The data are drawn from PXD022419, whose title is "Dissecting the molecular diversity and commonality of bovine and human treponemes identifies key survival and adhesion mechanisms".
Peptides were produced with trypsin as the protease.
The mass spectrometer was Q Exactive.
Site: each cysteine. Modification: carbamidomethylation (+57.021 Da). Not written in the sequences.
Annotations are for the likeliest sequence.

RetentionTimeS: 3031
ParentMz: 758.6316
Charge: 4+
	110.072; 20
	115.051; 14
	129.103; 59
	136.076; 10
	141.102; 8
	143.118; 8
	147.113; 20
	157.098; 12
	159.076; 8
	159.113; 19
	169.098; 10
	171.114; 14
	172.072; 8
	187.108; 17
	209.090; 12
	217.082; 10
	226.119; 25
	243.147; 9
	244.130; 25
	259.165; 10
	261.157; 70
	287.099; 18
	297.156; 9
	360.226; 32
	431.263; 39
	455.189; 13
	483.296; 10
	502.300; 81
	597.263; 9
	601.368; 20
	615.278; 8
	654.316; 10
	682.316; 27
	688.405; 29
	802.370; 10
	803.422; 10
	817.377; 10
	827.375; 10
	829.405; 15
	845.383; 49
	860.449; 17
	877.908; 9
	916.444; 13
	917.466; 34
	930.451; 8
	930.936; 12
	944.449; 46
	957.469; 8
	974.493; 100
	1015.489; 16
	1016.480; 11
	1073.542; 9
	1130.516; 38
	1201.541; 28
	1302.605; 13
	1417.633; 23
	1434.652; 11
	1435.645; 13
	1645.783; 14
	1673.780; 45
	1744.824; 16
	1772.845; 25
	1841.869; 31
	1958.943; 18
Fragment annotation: y1+ +K = 147.11, y2+ +N = 261.16, y3+ +V = 360.23, y4+ +A = 431.26, y5+ +A = 502.30, y6+ +V = 601.37, y7+ +S = 688.41, y8+ +D = 803.42, y9+ +G = 860.45, y10+ +G = 917.47, y11+ +G = 974.49, b2+ +GT = 159.08, b7+ = 682.32, b8+ +Y = 845.38, b9+ +V = 944.45, b10+ +A = 1015.49, b11+ +D = 1130.52, b12+ +A = 1201.54, b13+ +T = 1302.61, b14+ +D = 1417.63, b17+ +KGA = 1673.78, b18+ +V = 1772.85, b19++ +S = 930.45, b20+ +V = 1958.94, y1-H2O+ = 129.10, y2-H2O+ = 243.15, y2-NH3+ = 244.13, y11-NH3+ = 957.47, b8-H2O+ = 827.38, b19-H2O+ = 1841.87, a17+ = 1645.78, internal GG = 115.05, internal VA-CO = 143.12, internal VG = 157.10, internal VS-CO = 159.11, internal VS-H2O = 169.10, internal VA = 171.11, internal GGG = 172.07, internal VS = 187.11, internal SE = 217.08, internal GGGD = 287.10, immonium H = 110.07, immonium Y = 136.08
Top hit: GTSEVAHYVADATDKGAVSVVGGGDSVAAVNK (99%)
Modifications: none | Elemental formula: C128H207N37O48 | Theoretical neutral mass: 3030.4894 Da | Mass error: +2.6 ppm | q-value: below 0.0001 | Precursor neutral mass: 3030.497 Da | Order not shown by the fragments: G1-T2, S3-H7, K15-A17